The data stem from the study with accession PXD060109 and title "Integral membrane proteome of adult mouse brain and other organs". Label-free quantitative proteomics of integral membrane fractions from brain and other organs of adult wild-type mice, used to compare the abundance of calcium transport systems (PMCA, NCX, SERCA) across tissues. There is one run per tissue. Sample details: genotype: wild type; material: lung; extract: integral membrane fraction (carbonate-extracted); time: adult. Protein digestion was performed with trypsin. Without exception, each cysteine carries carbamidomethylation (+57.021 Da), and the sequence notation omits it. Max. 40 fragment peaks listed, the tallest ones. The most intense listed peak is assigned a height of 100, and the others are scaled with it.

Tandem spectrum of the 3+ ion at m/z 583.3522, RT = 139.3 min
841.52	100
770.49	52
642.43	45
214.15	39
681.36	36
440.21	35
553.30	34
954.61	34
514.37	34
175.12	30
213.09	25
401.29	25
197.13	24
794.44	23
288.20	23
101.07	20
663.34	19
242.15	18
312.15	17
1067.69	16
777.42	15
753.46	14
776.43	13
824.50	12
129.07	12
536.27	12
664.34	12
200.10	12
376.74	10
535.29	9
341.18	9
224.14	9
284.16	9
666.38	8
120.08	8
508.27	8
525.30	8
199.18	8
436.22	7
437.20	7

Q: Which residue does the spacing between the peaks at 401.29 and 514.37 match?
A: A gap of 113.08 fits leucine or isoleucine (L/I), residue mass 113.08.

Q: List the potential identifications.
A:
1. QLPDVQLLAQQLLLR: 99%

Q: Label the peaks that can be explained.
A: 101.07 = a1+, 175.12 = y1+, 200.10 = internal AQ, 213.09 = internal PD, 214.15 = a2+, 224.14 = b2-H2O+, 242.15 = b2+, 288.20 = y2+, 312.15 = internal PDV, 401.29 = y3+, 436.22 = b4-H2O+, 437.20 = b4-NH3+, 440.21 = internal PDVQ, 514.37 = y4+, 525.30 = a5+, 535.29 = b5-H2O+, 536.27 = b5-NH3+, 553.30 = b5+, 642.43 = y5+, 663.34 = b6-H2O+, 666.38 = internal PDVQLL, 681.36 = b6+, 753.46 = y6-NH3+, 770.49 = y6+, 776.43 = b7-H2O+, 777.42 = b7-NH3+, 794.44 = b7+, 824.50 = y7-NH3+, 841.52 = y7+, 954.61 = y8+, 1067.69 = y9+

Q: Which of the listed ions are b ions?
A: b2, b5, b6 and b7.

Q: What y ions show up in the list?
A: y1, y2, y3, y4, y5, y6, y7, y8 and y9.

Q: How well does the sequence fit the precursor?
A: Calculation gives m/z 583.3525, hence an error of -0.5 ppm.